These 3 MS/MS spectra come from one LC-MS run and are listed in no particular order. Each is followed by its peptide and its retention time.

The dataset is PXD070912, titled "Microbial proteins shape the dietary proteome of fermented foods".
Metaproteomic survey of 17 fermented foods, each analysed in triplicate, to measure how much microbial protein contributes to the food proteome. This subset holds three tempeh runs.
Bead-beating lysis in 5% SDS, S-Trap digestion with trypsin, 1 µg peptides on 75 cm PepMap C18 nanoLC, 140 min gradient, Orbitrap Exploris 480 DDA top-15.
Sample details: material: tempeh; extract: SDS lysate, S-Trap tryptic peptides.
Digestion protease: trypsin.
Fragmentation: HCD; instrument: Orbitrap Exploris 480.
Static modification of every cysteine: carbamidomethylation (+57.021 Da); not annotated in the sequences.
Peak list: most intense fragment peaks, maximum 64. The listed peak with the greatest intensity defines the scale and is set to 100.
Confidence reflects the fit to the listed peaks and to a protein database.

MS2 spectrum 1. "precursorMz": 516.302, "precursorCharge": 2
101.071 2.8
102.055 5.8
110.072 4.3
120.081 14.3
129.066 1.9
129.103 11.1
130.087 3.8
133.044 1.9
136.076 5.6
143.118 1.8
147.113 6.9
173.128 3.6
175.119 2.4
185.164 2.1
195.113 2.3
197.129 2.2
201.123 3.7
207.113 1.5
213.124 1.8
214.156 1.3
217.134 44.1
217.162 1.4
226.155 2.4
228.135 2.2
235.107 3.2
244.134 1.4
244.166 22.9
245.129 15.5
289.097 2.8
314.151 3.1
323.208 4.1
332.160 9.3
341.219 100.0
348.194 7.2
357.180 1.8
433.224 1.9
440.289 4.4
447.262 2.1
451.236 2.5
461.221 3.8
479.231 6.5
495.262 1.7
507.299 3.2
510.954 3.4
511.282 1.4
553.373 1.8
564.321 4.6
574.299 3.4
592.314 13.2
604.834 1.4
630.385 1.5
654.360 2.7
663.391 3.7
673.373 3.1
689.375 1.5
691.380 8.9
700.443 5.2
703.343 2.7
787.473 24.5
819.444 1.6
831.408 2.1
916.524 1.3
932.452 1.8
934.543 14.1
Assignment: PFSFLVPPK
Probability correct: 99%
Other contenders: n/a
Fragment ions: y1 at 147.113 | y2 at 244.166 | y3 at 341.219 | y4 at 440.289 | y5 at 553.373 | y6 at 700.443 | y7 at 787.473 | y8 at 934.543 | b2 at 245.129 | b3 at 332.160 | b4 at 479.231 | b5 at 592.314 | b6 at 691.380 | y1-H2O at 129.103 | y1-NH3 at 130.087 | y2-H2O at 226.155 | y3-H2O at 323.208 | y8-H2O at 916.524 | b3-H2O at 314.151 | b4-H2O at 461.221 | b5-H2O at 574.299 | b6-H2O at 673.373 | a2 at 217.134 | a4 at 451.236 | a5 at 564.321 | a6 at 663.391 | parent-H2O^2 at 507.299 | PP internal at 195.113 | VP internal at 197.129 | FS-CO internal at 207.113 | FS internal at 235.107 | SFL internal at 348.194 | SFLV internal at 447.262 | FSFL internal at 495.262 | imm. F at 120.081
tR = 79.9 min

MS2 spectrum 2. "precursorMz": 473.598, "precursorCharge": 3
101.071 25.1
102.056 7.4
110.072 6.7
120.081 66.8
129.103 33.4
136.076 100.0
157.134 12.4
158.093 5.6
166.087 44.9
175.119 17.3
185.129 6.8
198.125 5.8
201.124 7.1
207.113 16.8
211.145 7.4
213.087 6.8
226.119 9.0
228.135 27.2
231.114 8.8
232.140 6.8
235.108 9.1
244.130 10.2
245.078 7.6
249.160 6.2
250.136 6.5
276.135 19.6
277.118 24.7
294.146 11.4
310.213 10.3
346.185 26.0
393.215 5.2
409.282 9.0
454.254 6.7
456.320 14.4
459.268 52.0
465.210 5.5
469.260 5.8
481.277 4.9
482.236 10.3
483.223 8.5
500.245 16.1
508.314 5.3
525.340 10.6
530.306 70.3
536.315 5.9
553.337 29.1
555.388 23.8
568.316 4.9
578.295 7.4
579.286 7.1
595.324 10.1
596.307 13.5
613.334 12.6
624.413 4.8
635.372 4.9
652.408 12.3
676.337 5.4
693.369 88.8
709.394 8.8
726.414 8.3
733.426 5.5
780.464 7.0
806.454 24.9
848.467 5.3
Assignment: LNANSIIYALNGR
Probability correct: 99%
Other contenders: n/a
Fragment ions: y1 at 175.119 | y2 at 232.140 | y3 at 346.185 | y4 at 459.268 | y5 at 530.306 | y6 at 693.369 | y7 at 806.454 | b2 at 228.135 | b5 at 500.245 | b6 at 613.334 | b7 at 726.414 | y1-NH3 at 158.093 | y6-NH3 at 676.337 | b5-H2O at 482.236 | b5-NH3 at 483.223 | b6-H2O at 595.324 | b6-NH3 at 596.307 | b7-NH3 at 709.394 | AL-CO internal at 157.134 | AL internal at 185.129 | SI internal at 201.124 | YA-CO internal at 207.113 | YA internal at 235.108 | imm. Y at 136.076
tR = 82.8 min

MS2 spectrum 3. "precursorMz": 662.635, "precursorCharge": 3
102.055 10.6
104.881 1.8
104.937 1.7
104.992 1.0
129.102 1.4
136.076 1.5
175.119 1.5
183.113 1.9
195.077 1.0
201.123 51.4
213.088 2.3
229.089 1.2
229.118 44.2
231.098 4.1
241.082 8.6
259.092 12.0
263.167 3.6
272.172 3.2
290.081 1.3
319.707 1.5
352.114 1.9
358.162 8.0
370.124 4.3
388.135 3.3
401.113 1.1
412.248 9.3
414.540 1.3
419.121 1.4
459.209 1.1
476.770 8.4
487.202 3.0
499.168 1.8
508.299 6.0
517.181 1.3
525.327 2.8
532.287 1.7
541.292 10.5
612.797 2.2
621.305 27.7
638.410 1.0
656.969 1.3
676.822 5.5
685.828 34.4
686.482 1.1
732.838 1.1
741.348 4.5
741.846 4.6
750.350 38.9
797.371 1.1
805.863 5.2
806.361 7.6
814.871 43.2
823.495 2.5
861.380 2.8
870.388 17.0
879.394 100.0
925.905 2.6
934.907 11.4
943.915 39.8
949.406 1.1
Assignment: VEEEEECEEGQIPRPR
Probability correct: 99%
Other contenders: n/a
Fragment ions: y1 at 175.119 | y2 at 272.172 | y4 at 525.327 | y4^2 at 263.167 | y5 at 638.410 | y5^2 at 319.707 | y7 at 823.495 | y7^2 at 412.248 | y8^2 at 476.770 | y9^2 at 541.292 | y10^2 at 621.305 | y11^2 at 685.828 | y12^2 at 750.350 | y13^2 at 814.871 | y14^2 at 879.394 | y15^2 at 943.915 | b2 at 229.118 | b3 at 358.162 | b4 at 487.202 | y4-NH3 at 508.299 | y9-H2O^2 at 532.287 | y10-NH3^2 at 612.797 | y11-H2O^2 at 676.822 | y12-H2O^2 at 741.348 | y13-H2O^2 at 805.863 | y13-NH3^2 at 806.361 | y14-H2O^2 at 870.388 | y15-H2O^2 at 934.907 | a2 at 201.123 | a4 at 459.209 | EE-CO internal at 231.098 | EE-H2O internal at 241.082 | EE internal at 259.092 | EC internal at 290.081 | EEE-H2O internal at 370.124 | EEE internal at 388.135 | EEC-H2O internal at 401.113 | EEC internal at 419.121 | EEEE internal at 517.181 | imm. E at 102.055 | y12-H2O^2 isotope at 741.846
tR = 44.2 min